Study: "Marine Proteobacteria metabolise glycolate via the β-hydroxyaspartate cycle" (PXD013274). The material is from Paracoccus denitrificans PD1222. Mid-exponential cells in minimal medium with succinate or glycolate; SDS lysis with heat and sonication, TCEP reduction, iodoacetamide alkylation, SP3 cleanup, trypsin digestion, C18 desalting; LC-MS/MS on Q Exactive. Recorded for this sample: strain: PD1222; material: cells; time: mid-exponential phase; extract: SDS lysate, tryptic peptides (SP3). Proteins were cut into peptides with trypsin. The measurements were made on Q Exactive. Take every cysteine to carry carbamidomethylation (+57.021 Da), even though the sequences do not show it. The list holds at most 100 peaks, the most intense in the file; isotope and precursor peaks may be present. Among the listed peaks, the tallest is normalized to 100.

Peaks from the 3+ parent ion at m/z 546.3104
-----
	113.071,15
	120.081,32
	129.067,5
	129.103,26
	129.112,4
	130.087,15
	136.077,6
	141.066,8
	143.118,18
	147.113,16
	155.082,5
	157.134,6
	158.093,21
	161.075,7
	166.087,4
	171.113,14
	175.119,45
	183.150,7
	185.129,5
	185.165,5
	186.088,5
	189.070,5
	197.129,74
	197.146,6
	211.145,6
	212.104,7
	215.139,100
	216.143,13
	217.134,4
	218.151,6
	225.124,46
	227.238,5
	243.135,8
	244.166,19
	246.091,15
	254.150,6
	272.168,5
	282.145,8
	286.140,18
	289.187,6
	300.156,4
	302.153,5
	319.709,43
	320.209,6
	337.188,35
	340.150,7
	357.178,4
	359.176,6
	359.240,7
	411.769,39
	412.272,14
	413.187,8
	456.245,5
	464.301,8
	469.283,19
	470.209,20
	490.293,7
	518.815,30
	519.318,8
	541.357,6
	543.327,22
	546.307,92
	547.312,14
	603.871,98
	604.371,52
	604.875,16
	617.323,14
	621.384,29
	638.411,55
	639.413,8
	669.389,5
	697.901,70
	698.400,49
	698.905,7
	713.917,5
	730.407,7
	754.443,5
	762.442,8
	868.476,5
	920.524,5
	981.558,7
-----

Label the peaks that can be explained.
175.119: y1 +R, 541.357: y4 +PLR, 638.411: y5 +P, 319.709: y5++, 411.769: y7++ +AI, 469.283: y8++ +D, 518.815: y9++ +V, 603.871: y11++ +GL, 669.389: y12++ +M, 697.901: y13++ +G, 754.443: y14++ +L, 243.135: b2 +EL, 300.156: b3 +G, 158.093: y1-NH3, 621.384: y5-NH3, 920.524: y8-NH3, 225.124: b2-H2O, 282.145: b3-H2O, 413.187: b4-H2O, 470.209: b5-H2O, 215.139: a2, 143.118: int LG-CO, 157.134: int AI-CO, 161.075: int GM-CO, 171.113: int LG, 183.150: int IP-CO, 185.129: int AI, 189.070: int GM, 211.145: int IP, 246.091: int GMG, 286.140: int VDA, 302.153: int LGM, 359.176: int LGMG, 464.301: int PPLR, 216.143: a2 iso1, 320.209: y5++ iso1, 412.272: y7++ iso1, 519.318: y9++ iso1, 604.371: y11++ iso1, 604.875: y11++ iso2, 639.413: y5 iso1, 698.400: y13++ iso1, 698.905: y13++ iso2

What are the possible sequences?
ELGMGLVDAIPPLRR
Estimated confidence: 0.99